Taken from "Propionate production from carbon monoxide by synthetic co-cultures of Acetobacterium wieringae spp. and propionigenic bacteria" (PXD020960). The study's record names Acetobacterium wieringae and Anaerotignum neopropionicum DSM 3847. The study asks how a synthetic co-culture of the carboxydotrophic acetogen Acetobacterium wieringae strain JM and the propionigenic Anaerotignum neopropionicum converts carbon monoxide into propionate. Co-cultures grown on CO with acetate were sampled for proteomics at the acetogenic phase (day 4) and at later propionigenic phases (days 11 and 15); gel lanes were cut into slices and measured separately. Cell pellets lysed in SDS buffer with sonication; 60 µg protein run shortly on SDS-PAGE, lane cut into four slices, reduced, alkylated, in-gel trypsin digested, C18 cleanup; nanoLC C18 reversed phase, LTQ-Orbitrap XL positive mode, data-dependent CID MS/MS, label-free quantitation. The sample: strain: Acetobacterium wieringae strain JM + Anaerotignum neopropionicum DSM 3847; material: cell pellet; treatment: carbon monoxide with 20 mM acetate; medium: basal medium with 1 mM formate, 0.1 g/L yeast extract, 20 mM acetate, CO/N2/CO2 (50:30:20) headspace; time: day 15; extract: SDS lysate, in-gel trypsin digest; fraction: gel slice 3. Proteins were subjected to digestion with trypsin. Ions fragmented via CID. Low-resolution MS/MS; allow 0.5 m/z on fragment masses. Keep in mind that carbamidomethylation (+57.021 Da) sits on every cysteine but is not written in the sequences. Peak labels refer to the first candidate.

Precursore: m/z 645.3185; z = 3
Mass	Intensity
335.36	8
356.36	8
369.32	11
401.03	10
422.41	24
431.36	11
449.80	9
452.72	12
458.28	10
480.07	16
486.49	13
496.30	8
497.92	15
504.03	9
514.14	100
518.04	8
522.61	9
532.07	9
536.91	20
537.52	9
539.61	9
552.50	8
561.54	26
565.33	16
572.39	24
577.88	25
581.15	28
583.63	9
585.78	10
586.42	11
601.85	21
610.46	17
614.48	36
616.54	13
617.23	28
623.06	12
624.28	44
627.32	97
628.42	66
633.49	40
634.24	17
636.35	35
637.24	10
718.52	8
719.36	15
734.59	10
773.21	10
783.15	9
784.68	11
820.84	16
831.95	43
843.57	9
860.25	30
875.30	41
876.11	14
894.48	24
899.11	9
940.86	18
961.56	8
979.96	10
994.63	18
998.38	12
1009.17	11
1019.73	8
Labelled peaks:
369.32: b4
422.41: y4
497.92: y9^2
514.14: b10^2
537.52: y5
583.63: b6
831.95: y15^2
875.30: y16^2
894.48: b17^2
994.63: y9
Candidates, best first: {"ALSPTIDEISQELDAGM(ox)K": "high, 90%"}
PTMs: oxidation on M17
Mass error: -0.7 ppm
Intensity explained: 23%
Bonds covered: 9 of 17
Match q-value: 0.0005
Species: Acetobacterium wieringae